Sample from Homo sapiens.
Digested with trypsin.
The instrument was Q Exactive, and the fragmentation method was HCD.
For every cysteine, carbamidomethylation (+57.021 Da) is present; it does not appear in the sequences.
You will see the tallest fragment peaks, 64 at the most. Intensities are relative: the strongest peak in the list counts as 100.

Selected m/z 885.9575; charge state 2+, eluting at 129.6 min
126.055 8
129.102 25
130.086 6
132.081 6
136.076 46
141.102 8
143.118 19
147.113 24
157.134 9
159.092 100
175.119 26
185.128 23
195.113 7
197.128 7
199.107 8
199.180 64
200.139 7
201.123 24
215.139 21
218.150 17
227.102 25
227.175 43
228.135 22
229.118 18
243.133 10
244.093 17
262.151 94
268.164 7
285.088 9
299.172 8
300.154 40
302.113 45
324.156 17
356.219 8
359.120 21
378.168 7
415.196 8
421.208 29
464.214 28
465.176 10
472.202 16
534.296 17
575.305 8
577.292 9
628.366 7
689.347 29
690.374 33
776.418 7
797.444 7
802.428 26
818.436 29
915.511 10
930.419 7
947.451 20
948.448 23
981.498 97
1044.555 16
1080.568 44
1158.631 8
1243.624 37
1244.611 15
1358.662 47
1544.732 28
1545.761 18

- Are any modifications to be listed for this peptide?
  None to report.

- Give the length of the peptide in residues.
  14 residues.

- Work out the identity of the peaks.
  Imm-Y 136.076, Imm-W 159.092, y1 175.119, a2 199.180, internal-LS 201.123, b2 227.175, y2 262.151, internal-WD 302.113, internal-DYV 378.168, internal-LWD 415.196, y4 464.214, internal-WDY 465.176, y5 577.292, y6 690.374, y7 818.436, y8 981.498, y9 1080.568, y10 1243.624, y11 1358.662, y12 1544.732

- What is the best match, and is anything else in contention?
  LLWDYVYQLLSDSR, 99%

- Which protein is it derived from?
  Transcription factor ETV6 (ETV6, P41212), residues 340 to 353.

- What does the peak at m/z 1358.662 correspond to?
  It is y11 at m/z 1358.662: the last 11 residues (DYVYQLLSDSR), charge 1+.

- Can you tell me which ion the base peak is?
  The peak at m/z 159.092 belongs to Imm-W, i.e. the immonium ion of tryptophan.